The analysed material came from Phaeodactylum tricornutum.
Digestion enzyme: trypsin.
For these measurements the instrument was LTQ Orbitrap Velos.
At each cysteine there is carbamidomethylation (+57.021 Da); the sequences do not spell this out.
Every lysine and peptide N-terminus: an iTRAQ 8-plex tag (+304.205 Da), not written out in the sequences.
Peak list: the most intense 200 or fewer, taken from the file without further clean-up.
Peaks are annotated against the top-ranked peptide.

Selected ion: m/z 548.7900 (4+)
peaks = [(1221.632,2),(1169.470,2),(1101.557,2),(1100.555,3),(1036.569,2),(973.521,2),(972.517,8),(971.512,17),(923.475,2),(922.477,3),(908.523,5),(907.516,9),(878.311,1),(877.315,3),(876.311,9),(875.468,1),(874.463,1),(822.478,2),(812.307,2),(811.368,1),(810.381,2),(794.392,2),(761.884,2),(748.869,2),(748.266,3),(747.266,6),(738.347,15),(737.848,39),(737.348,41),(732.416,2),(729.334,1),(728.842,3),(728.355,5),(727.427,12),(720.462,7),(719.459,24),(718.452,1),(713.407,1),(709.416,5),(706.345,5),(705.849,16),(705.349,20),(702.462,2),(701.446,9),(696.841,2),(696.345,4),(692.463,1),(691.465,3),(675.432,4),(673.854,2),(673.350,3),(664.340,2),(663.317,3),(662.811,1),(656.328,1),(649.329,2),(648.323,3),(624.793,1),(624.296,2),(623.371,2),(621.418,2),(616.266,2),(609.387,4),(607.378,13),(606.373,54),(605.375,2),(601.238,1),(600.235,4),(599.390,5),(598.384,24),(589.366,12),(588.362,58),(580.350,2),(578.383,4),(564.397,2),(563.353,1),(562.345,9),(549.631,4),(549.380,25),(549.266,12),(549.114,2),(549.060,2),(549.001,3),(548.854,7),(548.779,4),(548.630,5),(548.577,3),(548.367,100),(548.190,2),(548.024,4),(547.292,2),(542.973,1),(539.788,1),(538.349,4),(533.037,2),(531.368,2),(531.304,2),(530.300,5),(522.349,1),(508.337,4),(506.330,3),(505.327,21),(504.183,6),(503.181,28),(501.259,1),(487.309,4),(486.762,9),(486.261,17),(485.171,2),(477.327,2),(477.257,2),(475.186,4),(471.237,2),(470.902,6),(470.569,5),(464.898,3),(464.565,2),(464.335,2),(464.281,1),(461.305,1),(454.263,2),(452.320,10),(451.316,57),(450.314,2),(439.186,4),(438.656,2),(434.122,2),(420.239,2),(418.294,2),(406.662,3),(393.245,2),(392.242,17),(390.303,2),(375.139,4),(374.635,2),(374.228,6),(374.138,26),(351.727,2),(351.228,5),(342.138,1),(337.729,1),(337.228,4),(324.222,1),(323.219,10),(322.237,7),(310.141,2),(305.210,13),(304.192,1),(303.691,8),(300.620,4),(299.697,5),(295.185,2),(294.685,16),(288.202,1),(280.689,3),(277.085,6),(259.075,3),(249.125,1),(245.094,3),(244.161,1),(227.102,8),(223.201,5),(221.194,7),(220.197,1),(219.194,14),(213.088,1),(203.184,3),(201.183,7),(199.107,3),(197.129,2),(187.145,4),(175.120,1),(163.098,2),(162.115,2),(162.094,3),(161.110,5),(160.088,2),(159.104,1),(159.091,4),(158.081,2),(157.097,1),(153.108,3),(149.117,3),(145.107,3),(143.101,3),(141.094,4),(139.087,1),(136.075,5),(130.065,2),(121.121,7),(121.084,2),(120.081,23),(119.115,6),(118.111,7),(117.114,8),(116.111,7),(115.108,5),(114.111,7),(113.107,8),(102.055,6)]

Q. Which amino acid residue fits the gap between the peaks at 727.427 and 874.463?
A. The step is 147.036; methionine (M) with oxidation has residue mass 147.035 and matches it.

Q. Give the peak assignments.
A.
451.316	y1 +K
598.384	y2 +F
299.697	y2^2
727.427	y3 +E
874.463	y4 +M(+15.99)
971.512	y5 +P
486.261	y5^2
1100.555	y6 +E
624.296	y7^2 +M(+15.99)
737.348	y9^2 +PE
392.242	b1 +S
505.327	b2 +L
606.373	b3 +T
719.459	b4 +L
1221.632	b8
709.416	y3-18
907.516	y5-64
454.263	y5-64^2
477.257	y5-18^2
705.349	y9-64^2
588.362	b3-18
701.446	b4-18
477.327	a2
578.383	a3
691.465	a4
199.107	internal PE-28
227.102	internal PE
245.094	internal PM(+15.99)
259.075	internal EM(+15.99)-18
277.085	internal EM(+15.99)
374.138	internal PEM(+15.99)
503.181	internal PEM(+15.99)E
600.235	internal PEM(+15.99)EP
747.266	internal PEM(+15.99)EPM(+15.99)
102.055	imm. E
305.210	intact tag
113.107	reporter ion
114.111	reporter ion
115.108	reporter ion
116.111	reporter ion
117.114	reporter ion
118.111	reporter ion
119.115	reporter ion
121.121	reporter ion
375.139	internal PEM(+15.99) M+1
393.245	b1 M+1
452.320	y1 M+1
486.762	y5^2 M+1
504.183	internal PEM(+15.99)E M+1
506.330	b2 M+1
589.366	b3-18 M+1
599.390	y2 M+1
601.238	internal PEM(+15.99)EP M+1
607.378	b3 M+1
624.793	y7^2 M+1
692.463	a4 M+1
705.849	y9-64^2 M+1
706.345	y9-64^2 M+2
720.462	b4 M+1
737.848	y9^2 M+1
738.347	y9^2 M+2
748.266	internal PEM(+15.99)EPM(+15.99) M+1
875.468	y4 M+1
908.523	y5-64 M+1
972.517	y5 M+1
973.521	y5 M+2
1101.557	y6 M+1

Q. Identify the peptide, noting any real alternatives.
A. SLTLPEM(+15.99)EPM(+15.99)EFK (99%)

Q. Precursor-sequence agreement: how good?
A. m/z calculated: 548.7914. Resulting error: -2.6 ppm.

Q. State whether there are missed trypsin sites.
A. No missed cleavages.

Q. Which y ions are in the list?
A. y1, y2, y3, y4, y5, y6, y7 and y9.